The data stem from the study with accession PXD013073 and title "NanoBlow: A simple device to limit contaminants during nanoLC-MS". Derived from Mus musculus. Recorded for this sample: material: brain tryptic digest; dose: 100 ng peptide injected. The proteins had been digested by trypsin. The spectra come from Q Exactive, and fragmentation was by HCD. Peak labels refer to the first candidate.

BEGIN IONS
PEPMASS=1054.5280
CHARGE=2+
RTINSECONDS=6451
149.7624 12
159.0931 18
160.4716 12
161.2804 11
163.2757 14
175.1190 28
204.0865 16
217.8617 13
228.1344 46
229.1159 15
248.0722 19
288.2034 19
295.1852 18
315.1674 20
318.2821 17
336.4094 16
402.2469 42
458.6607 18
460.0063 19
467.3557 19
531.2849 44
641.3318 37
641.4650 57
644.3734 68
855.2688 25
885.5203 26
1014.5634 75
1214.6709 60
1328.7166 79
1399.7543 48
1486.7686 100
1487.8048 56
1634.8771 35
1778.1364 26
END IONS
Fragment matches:
ion	m/z
y1	175.12
b2	228.13
int SC[Carbamidomethyl]	248.07
y2	288.20
b3	315.17
y3	402.25
y4	531.28
y5	644.37
y7	885.52
y8	1014.56
y10	1214.67
y11	1328.72
y12	1399.75
y13	1486.77
Possible sequences:
* INSC[Carbamidomethyl]FSANTVEQIIENLR | 99%
Modified residues: carbamidomethylation on C4
Formula: C89H146N26O31S
Precursor mass error: +2.2 ppm
Backbone bonds with an ion: 13 of 17
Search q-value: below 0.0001
Protein match: 3-hydroxyisobutyryl-CoA hydrolase, mitochondrial (Hibch, Q8QZS1)
Neutral mass: 2107.041 Da